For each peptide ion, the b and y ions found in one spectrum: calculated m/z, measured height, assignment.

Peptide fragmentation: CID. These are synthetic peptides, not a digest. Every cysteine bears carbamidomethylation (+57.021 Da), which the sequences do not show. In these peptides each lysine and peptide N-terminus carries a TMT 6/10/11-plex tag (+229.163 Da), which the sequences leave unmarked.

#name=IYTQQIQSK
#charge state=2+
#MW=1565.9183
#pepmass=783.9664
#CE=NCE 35
No. | m/e | Abund | ion
1 | 343.254 | 46 | b1
2 | 376.276 | 44 | y1
3 | 463.308 | 45 | y2
4 | 506.318 | 35 | b2
5 | 591.366 | 61 | y3
6 | 607.365 | 30 | b3
7 | 612.843 | 9 | y8^2+
8 | 704.450 | 53 | y4
9 | 735.424 | 33 | b4
10 | 832.509 | 36 | y5
11 | 863.482 | 55 | b5
12 | 960.568 | 25 | y6
13 | 976.567 | 48 | b6
14 | 1061.615 | 52 | y7
15 | 1104.625 | 35 | b7
16 | 1191.657 | 22 | b8
17 | 1224.679 | 100 | y8

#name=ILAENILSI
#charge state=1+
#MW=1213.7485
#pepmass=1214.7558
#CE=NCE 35
No. | m/e | Abund | ion
1 | 343.254 | 2 | b1
2 | 456.338 | 9 | b2
3 | 527.375 | 10 | b3
4 | 656.418 | 21 | b4
5 | 770.461 | 61 | b5
6 | 872.509 | 1 | y8
7 | 883.545 | 94 | b6
8 | 996.629 | 100 | b7
9 | 1083.661 | 50 | b8

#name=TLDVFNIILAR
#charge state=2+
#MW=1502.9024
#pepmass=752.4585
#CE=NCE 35
No. | m/e | Abund | ion
1 | 246.156 | 1 | y2
2 | 331.218 | 14 | b1
3 | 359.240 | 3 | y3
4 | 444.302 | 9 | b2
5 | 472.324 | 4 | y4
6 | 473.298 | 2 | y8^2+
7 | 559.329 | 100 | b3
8 | 585.408 | 3 | y5
9 | 658.397 | 18 | b4
10 | 699.451 | 6 | y6
11 | 805.466 | 9 | b5
12 | 846.520 | 14 | y7
13 | 919.509 | 26 | b6
14 | 945.588 | 86 | y8
15 | 1032.593 | 21 | b7
16 | 1060.615 | 20 | y9
17 | 1145.677 | 13 | b8
18 | 1173.699 | 19 | y10
19 | 1258.761 | 8 | b9
20 | 1329.798 | 9 | b10

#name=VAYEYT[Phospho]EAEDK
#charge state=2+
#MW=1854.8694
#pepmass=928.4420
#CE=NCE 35
No. | m/e | Abund | ion
1 | 329.239 | 28 | b1
2 | 376.276 | 100 | y1
3 | 400.276 | 34 | b2
4 | 491.303 | 29 | y2
5 | 501.223 | 1 | y6^2+
6 | 563.339 | 32 | b3
7 | 620.345 | 23 | y3
8 | 691.382 | 59 | y4
9 | 692.382 | 81 | b4
10 | 764.326 | 1 | y10^2+
11 | 820.425 | 94 | y5
12 | 855.445 | 38 | b5
13 | 1001.439 | 6 | y6
14 | 1164.502 | 16 | y7
15 | 1165.502 | 15 | b7
16 | 1236.539 | 12 | b8
17 | 1293.545 | 1 | y8
18 | 1365.581 | 15 | b9
19 | 1456.608 | 12 | y9
20 | 1480.608 | 44 | b10
21 | 1527.645 | 17 | y10

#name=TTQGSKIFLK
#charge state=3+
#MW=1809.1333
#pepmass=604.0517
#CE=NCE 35
No. | m/e | Abund | ion
1 | 188.642 | 2 | y1^2+
2 | 331.218 | 23 | b1
3 | 375.260 | 1 | y4^2+
4 | 376.276 | 55 | y1
5 | 432.266 | 10 | b2
6 | 489.360 | 41 | y2
7 | 531.321 | 65 | b6^2+
8 | 553.889 | 16 | y5^2+
9 | 560.324 | 16 | b3
10 | 587.863 | 83 | b7^2+
11 | 617.346 | 3 | b4
12 | 625.915 | 46 | y7^2+
13 | 636.428 | 64 | y3
14 | 661.398 | 66 | b8^2+
15 | 689.945 | 30 | y8^2+
16 | 704.378 | 20 | b5
17 | 717.940 | 53 | b9^2+
18 | 740.469 | 100 | y9^2+
19 | 749.512 | 40 | y4
20 | 1174.720 | 3 | b7
21 | 1250.824 | 5 | y7
22 | 1321.788 | 3 | b8
23 | 1479.930 | 2 | y9

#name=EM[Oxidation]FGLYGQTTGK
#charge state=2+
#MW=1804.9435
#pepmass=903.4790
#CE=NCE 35
No. | m/e | Abund | ion
1 | 359.213 | 42 | b1
2 | 376.276 | 21 | y1
3 | 433.297 | 51 | y2
4 | 506.248 | 19 | b2
5 | 534.345 | 41 | y3
6 | 635.393 | 4 | y4
7 | 653.317 | 19 | b3
8 | 763.451 | 19 | y5
9 | 820.473 | 10 | y6
10 | 823.422 | 4 | b5
11 | 983.536 | 100 | y7
12 | 986.485 | 51 | b6
13 | 1043.507 | 13 | b7
14 | 1096.620 | 23 | y8
15 | 1153.641 | 68 | y9
16 | 1171.566 | 27 | b8
17 | 1272.613 | 13 | b9
18 | 1300.710 | 41 | y10
19 | 1373.661 | 14 | b10
20 | 1430.682 | 9 | b11
21 | 1447.745 | 18 | y11

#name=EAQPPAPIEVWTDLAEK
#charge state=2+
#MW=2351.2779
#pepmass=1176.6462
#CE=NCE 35
No. | m/e | Abund | ion
1 | 359.213 | 7 | b1
2 | 376.276 | 6 | y1
3 | 430.250 | 15 | b2
4 | 505.318 | 8 | y2
5 | 558.308 | 77 | b3
6 | 576.355 | 8 | y3
7 | 595.835 | 2 | y8^2+
8 | 655.361 | 15 | b4
9 | 660.356 | 2 | y9^2+
10 | 689.440 | 26 | y4
11 | 716.898 | 3 | y10^2+
12 | 752.414 | 2 | b5
13 | 765.424 | 1 | y11^2+
14 | 804.466 | 11 | y5
15 | 823.451 | 23 | b6
16 | 849.469 | 1 | y13^2+
17 | 897.996 | 100 | y14^2+
18 | 905.514 | 13 | y6
19 | 920.504 | 3 | b7
20 | 1033.588 | 4 | b8
21 | 1091.593 | 24 | y7
22 | 1162.631 | 4 | b9
23 | 1190.662 | 9 | y8
24 | 1261.699 | 11 | b10
25 | 1319.704 | 8 | y9
26 | 1432.788 | 1 | y10
27 | 1447.778 | 4 | b11
28 | 1529.841 | 35 | y11
29 | 1548.826 | 2 | b12
30 | 1600.878 | 7 | y12
31 | 1663.853 | 13 | b13
32 | 1697.931 | 14 | y13
33 | 1776.937 | 5 | b14
34 | 1794.984 | 69 | y14
35 | 1847.974 | 3 | b15
36 | 1977.017 | 6 | b16
37 | 1994.080 | 4 | y16